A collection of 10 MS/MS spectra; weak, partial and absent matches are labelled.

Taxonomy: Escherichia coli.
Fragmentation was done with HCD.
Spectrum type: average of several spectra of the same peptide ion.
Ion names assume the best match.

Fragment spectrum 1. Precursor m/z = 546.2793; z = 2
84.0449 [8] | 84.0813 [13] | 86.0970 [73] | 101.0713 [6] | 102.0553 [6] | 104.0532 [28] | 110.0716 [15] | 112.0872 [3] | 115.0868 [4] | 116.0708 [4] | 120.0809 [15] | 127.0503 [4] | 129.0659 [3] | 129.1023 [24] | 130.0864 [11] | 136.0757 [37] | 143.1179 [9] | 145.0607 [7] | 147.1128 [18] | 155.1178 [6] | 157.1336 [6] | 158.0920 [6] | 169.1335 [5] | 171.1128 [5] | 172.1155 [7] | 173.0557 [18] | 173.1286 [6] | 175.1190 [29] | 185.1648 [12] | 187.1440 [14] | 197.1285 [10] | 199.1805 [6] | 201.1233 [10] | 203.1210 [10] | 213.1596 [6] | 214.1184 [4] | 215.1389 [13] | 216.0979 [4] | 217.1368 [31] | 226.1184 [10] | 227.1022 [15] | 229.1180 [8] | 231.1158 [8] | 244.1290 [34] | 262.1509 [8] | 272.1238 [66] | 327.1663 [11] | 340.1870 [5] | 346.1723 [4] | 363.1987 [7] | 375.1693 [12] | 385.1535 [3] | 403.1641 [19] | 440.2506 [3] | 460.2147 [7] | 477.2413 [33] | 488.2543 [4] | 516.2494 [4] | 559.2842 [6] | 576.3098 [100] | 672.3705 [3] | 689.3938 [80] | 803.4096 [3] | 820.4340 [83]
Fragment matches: Imm-L/I at 86.0970, Imm-M at 104.0532, Imm-R-NH3 at 112.0872, a2 at 145.0607, y1-NH3 at 158.0920, b2 at 173.0557, y1 at 175.1190, internal IV-CO at 185.1648, internal VM-CO at 203.1210, internal IV at 213.1596, internal VN at 214.1184, internal NT at 216.0979, internal VM at 231.1158, a3 at 244.1290, y2 at 262.1509, b3 at 272.1238, y3-NH3 at 346.1723, y3 at 363.1987, a4 at 375.1693, b4-H2O at 385.1535, b4 at 403.1641, y4-NH3 at 460.2147, y4 at 477.2413, a5 at 488.2543, b5 at 516.2494, y5-NH3 at 559.2842, y5 at 576.3098, y6-NH3 at 672.3705, y6 at 689.3938, y7-NH3 at 803.4096, y7 at 820.4340
Rank 1: N(deam)GVMIVNTSR - 0.99
Theoretical neutral mass: 1090.5441 Da
Cleavages seen: 8 of 9
From protein: D-lactate dehydrogenase (ldhA, P52643)
Species: Escherichia coli

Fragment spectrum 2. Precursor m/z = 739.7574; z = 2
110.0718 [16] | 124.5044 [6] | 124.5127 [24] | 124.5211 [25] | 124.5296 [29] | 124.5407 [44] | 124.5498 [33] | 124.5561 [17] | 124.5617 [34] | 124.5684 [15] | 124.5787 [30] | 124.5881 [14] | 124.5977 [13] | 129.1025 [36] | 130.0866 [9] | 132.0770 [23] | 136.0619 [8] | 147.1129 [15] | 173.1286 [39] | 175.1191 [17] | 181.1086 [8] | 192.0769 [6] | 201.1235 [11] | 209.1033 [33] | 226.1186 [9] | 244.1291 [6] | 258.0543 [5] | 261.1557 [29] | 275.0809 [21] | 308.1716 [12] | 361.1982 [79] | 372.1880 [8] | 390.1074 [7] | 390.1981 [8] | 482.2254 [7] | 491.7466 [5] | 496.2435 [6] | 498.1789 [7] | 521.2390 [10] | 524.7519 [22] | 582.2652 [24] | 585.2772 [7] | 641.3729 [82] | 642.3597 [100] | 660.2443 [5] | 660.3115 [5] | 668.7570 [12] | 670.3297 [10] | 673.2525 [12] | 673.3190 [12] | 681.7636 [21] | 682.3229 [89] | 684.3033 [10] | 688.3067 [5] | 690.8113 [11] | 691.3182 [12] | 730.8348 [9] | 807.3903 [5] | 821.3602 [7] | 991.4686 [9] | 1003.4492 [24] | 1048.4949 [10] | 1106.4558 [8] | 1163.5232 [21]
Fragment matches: Imm-H at 110.0718, y1-H2O at 129.1025, y1-NH3 at 130.0866, y1 at 147.1129, y2-NH3 at 244.1291, b2-NH3 at 258.0543, y2 at 261.1557, b2 at 275.0809, y3-H2O at 372.1880, b3 at 390.1074, y3 at 390.1981, y4 at 521.2390, y5 at 684.3033, y6 at 821.3602, y9-H3PO4 at 1106.4558
Rank 1: NC(cam)DTS(ph)HYMENK - 0.50 / NC(cam)DT(ph)SHYMENK - 0.40
From protein: D-amino acid dehydrogenase (dadA, P0A6J5)
Species: Escherichia coli

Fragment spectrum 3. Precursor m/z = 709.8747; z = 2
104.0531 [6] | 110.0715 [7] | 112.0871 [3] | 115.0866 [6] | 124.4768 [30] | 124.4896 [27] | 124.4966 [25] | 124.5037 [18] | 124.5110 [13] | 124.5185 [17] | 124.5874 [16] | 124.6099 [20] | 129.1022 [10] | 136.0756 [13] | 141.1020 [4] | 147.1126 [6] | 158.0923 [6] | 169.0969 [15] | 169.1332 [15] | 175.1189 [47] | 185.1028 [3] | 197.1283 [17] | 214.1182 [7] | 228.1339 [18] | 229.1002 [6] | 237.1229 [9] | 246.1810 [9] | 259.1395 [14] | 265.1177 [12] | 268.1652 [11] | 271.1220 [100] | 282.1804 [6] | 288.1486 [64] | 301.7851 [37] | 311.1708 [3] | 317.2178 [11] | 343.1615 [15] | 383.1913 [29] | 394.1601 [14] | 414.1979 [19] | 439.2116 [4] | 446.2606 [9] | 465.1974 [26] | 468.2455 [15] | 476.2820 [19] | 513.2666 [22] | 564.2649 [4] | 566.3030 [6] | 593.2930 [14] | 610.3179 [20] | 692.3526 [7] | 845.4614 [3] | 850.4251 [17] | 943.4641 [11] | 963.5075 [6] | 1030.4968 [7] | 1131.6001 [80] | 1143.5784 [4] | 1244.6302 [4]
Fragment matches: Imm-M at 104.0531, Imm-R-NH3 at 112.0871, internal PA-CO at 141.1020, y1-NH3 at 158.0923, internal PA at 169.0969, y1 at 175.1189, y2-NH3 at 259.1395, b2-NH3 at 271.1220, internal PAI at 282.1804, b2 at 288.1486, b4-NH3 at 439.2116, y4 at 476.2820, y11²⁺ at 566.3030, y6 at 692.3526, y8 at 850.4251, b9 at 943.4641, y9 at 963.5075, b10 at 1030.4968, y11 at 1131.6001, b11 at 1143.5784, b12 at 1244.6302
Rank 1: MRPAISASESITR - 0.99
Theoretical neutral mass: 1417.7347 Da
Cleavages seen: 8 of 12
From protein: Histidinol dehydrogenase (hisD, P06988)
Species: Escherichia coli

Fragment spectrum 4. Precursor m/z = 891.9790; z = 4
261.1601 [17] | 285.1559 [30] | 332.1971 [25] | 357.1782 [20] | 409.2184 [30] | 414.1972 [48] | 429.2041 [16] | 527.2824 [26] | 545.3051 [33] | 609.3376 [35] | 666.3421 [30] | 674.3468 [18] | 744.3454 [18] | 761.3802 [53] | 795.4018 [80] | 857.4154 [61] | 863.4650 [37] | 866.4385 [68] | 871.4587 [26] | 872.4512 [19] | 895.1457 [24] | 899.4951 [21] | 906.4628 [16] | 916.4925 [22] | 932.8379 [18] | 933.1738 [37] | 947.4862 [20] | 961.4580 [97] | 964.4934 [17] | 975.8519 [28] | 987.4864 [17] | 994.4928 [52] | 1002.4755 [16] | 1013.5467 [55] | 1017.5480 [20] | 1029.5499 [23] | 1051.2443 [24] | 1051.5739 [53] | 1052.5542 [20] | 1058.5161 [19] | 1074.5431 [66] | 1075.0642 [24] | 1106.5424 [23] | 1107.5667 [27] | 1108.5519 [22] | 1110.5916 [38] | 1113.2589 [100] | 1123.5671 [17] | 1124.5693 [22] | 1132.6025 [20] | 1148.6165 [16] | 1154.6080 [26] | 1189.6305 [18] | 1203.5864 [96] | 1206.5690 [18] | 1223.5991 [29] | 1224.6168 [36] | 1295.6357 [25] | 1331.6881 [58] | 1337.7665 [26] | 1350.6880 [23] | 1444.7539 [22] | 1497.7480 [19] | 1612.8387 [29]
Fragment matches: b3 at 285.1559, b4 at 414.1972, b5 at 527.2824, y5 at 545.3051, y12²⁺ at 666.3421, y6 at 674.3468, y7-NH3 at 744.3454, y7 at 761.3802, y16²⁺ at 863.4650, y24³⁺ at 871.4587, y25³⁺ at 895.1457, y26³⁺ at 932.8379, y26³⁺ 13C at 933.1738, y9 at 961.4580, y27³⁺ at 975.8519, y28³⁺ at 1013.5467, y29³⁺ at 1051.2443, y29³⁺ 13C at 1051.5739, b20-NH3²⁺ at 1052.5542, y10 at 1074.5431, y31³⁺ at 1113.2589, y11 at 1203.5864, y12 at 1331.6881, y13 at 1444.7539
Rank 1: NIGEILELAGC(cam)DRLTIAPALLKELAESEGAIER - 0.99
Theoretical neutral mass: 3563.8869 Da
Cleavages seen: 17 of 32
From protein: Transaldolase B (talB, P0A870)
Species: Escherichia coli

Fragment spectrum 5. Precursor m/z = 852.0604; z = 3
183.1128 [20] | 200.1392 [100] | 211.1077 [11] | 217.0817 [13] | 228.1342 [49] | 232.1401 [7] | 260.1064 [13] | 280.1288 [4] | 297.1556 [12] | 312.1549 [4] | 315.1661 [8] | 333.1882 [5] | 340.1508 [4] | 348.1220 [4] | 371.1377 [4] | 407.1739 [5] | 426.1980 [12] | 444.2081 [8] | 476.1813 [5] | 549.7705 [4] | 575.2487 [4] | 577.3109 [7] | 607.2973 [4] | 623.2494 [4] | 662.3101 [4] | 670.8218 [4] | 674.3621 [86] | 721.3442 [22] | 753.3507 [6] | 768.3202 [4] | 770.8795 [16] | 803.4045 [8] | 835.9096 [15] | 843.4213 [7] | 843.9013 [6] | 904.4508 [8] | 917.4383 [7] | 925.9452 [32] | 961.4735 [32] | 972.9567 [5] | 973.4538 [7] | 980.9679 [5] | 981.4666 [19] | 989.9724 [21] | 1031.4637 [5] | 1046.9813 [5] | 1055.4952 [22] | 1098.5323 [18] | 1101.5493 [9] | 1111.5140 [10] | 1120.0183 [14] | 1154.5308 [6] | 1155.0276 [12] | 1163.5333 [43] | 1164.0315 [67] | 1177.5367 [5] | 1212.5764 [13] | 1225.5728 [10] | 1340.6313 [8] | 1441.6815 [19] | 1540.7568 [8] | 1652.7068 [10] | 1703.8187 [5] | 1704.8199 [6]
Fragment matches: a2 at 200.1392, b2-NH3 at 211.1077, internal SE at 217.0817, b2 at 228.1342, y2 at 232.1401, b3-H2O at 297.1556, b3 at 315.1661, y3 at 333.1882, internal SEM at 348.1220, b4-H2O at 426.1980, b4 at 444.2081, y10²⁺ at 549.7705, b5 at 575.2487, y5 at 577.3109, y12-NH3²⁺ at 662.3101, y12²⁺ at 670.8218, y6 at 674.3621, y13²⁺ at 721.3442, y14²⁺ at 770.8795, y7 at 803.4045, y15-NH3²⁺ at 843.9013, y8 at 904.4508, y16-NH3²⁺ at 917.4383, y16²⁺ at 925.9452, y9 at 961.4735, y17-H2O²⁺ at 981.4666, y18-H2O²⁺ at 1046.9813, y10 at 1098.5323, y20-H2O²⁺ at 1155.0276, y20²⁺ at 1164.0315, y11 at 1212.5764, y12 at 1340.6313, y13 at 1441.6815, y14 at 1540.7568, y15 at 1703.8187, y15 13C at 1704.8199
Rank 1: NLSEMQ(deam)FYVTQNHGTEPPFTGR - 0.80 / N(deam)LSEMQFYVTQNHGTEPPFTGR - 0.20
From protein: Peptide methionine sulfoxide reductase MsrB (msrB, P0A746)
Species: Escherichia coli

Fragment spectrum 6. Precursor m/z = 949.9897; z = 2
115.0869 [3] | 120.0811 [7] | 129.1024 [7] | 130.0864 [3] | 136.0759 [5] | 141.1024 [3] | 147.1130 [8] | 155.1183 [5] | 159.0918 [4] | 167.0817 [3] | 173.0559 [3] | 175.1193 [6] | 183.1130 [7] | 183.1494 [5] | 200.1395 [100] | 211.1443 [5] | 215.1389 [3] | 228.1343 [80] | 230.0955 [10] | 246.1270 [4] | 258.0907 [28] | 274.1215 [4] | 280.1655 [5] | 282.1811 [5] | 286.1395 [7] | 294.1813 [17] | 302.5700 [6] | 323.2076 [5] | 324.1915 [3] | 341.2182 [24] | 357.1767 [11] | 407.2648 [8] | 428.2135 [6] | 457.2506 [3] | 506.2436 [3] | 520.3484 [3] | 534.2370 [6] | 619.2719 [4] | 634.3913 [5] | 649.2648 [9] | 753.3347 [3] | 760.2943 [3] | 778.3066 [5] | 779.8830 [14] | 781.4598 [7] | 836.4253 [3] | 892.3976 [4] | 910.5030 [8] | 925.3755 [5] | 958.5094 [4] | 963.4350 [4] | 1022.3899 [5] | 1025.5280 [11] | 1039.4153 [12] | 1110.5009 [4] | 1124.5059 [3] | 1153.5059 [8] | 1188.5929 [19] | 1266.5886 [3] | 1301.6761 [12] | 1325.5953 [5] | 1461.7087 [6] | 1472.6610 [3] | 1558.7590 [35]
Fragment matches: Imm-F at 120.0811, y1-H2O at 129.1024, y1-NH3 at 130.0864, Imm-Y at 136.0759, y1 at 147.1130, internal LP-CO at 183.1494, a2 at 200.1395, internal LP at 211.1443, b2 at 228.1343, internal PC(cam)-CO at 230.0955, internal C(cam)L-CO at 246.1270, internal PC(cam) at 258.0907, internal C(cam)L at 274.1215, y2 at 294.1813, b3-H2O at 323.2076, b3-NH3 at 324.1915, b3 at 341.2182, y3 at 407.2648, y4 at 520.3484, internal PC(cam)LY at 534.2370, y5 at 634.3913, internal PC(cam)LYD at 649.2648, internal PC(cam)LYDE at 778.3066, y12²⁺ at 779.8830, y6 at 781.4598, y13²⁺ at 836.4253, y7 at 910.5030, y8 at 1025.5280, y9 at 1188.5929, y10 at 1301.6761, y11 at 1461.7087, y12 at 1558.7590
Rank 1: NILPC(cam)LYDEFNIIFK - 0.99
Theoretical neutral mass: 1897.9648 Da
Cleavages seen: 13 of 14

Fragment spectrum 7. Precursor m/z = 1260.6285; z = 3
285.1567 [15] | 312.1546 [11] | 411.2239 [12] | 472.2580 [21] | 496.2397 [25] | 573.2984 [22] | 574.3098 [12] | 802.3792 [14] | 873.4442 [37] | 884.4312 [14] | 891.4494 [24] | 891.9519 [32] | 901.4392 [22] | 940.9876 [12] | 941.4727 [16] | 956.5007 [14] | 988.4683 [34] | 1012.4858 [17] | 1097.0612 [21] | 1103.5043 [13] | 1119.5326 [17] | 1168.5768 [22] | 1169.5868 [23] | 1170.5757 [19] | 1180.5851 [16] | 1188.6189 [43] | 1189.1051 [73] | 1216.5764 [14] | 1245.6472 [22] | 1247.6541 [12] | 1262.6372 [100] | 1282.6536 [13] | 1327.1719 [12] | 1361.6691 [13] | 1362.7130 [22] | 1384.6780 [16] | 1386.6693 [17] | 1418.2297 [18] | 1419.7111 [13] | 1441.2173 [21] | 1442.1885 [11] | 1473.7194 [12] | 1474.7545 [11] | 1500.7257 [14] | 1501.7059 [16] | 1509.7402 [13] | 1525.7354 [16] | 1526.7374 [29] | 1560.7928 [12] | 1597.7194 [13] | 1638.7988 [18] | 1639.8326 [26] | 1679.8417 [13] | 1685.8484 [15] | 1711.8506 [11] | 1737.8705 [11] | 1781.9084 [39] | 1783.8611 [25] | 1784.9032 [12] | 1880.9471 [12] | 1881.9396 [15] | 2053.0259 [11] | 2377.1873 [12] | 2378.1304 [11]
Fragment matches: y7 at 884.4312, y8 at 1012.4858, y10 at 1168.5768, y10 13C at 1169.5868, y10 13C2 at 1170.5757, y13 at 1525.7354, y13 13C at 1526.7374, y14 at 1638.7988, y15 at 1737.8705
Rank 1: NSGTSEEQLLNDLSNVDLLVIDEIGVQTESKYEK - 0.60

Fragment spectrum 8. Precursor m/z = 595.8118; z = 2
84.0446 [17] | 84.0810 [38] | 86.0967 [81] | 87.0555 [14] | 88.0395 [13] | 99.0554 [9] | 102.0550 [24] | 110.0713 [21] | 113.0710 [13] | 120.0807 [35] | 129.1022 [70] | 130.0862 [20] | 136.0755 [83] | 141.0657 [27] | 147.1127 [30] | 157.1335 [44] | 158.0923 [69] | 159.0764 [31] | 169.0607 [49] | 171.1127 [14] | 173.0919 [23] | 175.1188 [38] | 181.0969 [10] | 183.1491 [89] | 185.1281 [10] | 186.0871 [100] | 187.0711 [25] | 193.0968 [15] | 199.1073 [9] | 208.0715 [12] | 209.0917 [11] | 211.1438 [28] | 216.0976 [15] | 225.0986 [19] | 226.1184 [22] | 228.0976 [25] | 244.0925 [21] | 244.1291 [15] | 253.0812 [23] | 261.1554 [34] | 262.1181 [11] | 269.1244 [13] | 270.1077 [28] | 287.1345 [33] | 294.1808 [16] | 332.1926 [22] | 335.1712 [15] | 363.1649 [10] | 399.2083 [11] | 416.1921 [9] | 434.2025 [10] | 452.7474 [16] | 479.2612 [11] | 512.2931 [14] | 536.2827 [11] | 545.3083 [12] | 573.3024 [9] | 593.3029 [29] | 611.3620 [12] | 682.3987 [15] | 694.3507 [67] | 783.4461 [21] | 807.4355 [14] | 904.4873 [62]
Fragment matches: Imm-K-NH3 at 84.0810, Imm-L/I at 86.0967, a1 at 87.0555, Imm-F at 120.0807, y1-H2O at 129.1022, y1-NH3 at 130.0862, internal TG-H2O at 141.0657, y1 at 147.1127, a2 at 158.0923, internal TG at 159.0764, b2-NH3 at 169.0607, internal TP-CO at 171.1127, internal AT at 173.0919, internal TP-H2O at 181.0969, internal PI-CO at 183.1491, b2 at 186.0871, internal TP at 199.1073, internal PI at 211.1438, internal TGG at 216.0976, y2-NH3 at 244.1291, y2 at 261.1554, internal GGF at 262.1181, b3-H2O at 269.1244, b3-NH3 at 270.1077, b3 at 287.1345, y3 at 332.1926, internal TGGF at 363.1649, y9²⁺ at 452.7474, y4 at 479.2612, y5 at 536.2827, internal PITGGF at 573.3024, y6 at 593.3029, y7 at 694.3507, y8 at 807.4355, y9 at 904.4873
Rank 1: NATPITGGFANK - 0.99
Theoretical neutral mass: 1189.6091 Da
Cleavages seen: 10 of 11

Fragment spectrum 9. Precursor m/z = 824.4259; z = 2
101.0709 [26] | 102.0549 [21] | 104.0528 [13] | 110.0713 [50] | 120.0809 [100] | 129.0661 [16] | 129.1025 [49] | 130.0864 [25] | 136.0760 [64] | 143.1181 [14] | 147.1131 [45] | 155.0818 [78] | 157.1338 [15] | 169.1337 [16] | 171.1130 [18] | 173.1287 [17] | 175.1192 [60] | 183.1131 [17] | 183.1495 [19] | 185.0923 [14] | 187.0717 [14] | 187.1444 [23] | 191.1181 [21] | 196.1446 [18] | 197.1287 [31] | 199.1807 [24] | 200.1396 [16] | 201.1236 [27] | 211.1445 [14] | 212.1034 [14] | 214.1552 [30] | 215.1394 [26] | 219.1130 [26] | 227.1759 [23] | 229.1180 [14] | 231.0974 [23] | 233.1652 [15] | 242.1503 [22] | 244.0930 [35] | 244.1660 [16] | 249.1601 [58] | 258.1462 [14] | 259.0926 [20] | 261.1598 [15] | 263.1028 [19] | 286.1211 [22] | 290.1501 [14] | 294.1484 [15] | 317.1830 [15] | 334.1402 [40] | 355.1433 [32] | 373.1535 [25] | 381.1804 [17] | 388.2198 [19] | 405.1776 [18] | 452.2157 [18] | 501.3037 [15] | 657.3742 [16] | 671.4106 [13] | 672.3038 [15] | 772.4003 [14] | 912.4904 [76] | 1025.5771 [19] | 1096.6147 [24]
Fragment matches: Imm-Q at 101.0709, Imm-E at 102.0549, Imm-M at 104.0528, y1-H2O at 129.1025, y1-NH3 at 130.0864, y1 at 147.1131, b2 at 155.0818, b3 at 286.1211, y2 at 294.1484, y3-CH4SO at 317.1830, b4-H2O at 355.1433, b4 at 373.1535, y3 at 381.1804, y4-CH4SO at 388.2198, y4 at 452.2157, y5-CH4SO at 501.3037, y7-CH4SO at 671.4106, b7 at 672.3038
Rank 1: PGMSVEAIQGIIASM(ox)K - 0.99
Theoretical neutral mass: 1646.8372 Da
Cleavages seen: 8 of 15
From protein: Pole-localizer protein TmaR (tmaR, P0A8M6)
Species: Escherichia coli

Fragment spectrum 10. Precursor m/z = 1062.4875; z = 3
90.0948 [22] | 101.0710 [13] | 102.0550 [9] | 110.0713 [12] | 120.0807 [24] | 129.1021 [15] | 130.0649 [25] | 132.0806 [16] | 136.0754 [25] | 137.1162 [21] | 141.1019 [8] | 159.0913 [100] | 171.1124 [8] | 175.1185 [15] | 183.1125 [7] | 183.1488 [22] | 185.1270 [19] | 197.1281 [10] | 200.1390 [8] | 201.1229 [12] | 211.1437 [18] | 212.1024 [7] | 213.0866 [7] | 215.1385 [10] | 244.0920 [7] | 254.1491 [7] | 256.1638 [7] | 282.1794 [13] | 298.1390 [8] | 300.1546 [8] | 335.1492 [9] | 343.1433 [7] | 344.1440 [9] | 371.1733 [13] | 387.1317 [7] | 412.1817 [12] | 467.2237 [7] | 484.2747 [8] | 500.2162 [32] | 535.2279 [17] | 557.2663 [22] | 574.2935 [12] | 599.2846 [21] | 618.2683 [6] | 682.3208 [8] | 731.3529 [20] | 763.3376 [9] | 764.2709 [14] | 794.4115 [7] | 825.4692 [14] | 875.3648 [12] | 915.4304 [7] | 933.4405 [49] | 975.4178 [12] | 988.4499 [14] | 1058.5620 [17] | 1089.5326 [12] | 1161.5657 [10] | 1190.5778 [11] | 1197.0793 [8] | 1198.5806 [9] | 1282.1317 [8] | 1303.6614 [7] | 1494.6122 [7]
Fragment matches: Imm-E at 102.0550, Imm-H at 110.0713, Imm-F at 120.0807, y1 at 175.1185, y2 at 335.1492, y4 at 535.2279, y6 at 763.3376, b7 at 875.3648, y8 at 975.4178, b8 at 988.4499
Rank 1: NFFDHVDIPAENIN(deam)LLN(deam)GNAPDIDAEC(cam)R - 0.30 / NFFDHVDIPAEN(deam)INLLN(deam)GNAPDIDAEC(cam)R - 0.25 / NFFDHVDIPAENINLLN(deam)GN(deam)APDIDAEC(cam)R - 0.15 / NFFDHVDIPAEN(deam)IN(deam)LLNGNAPDIDAEC(cam)R - 0.10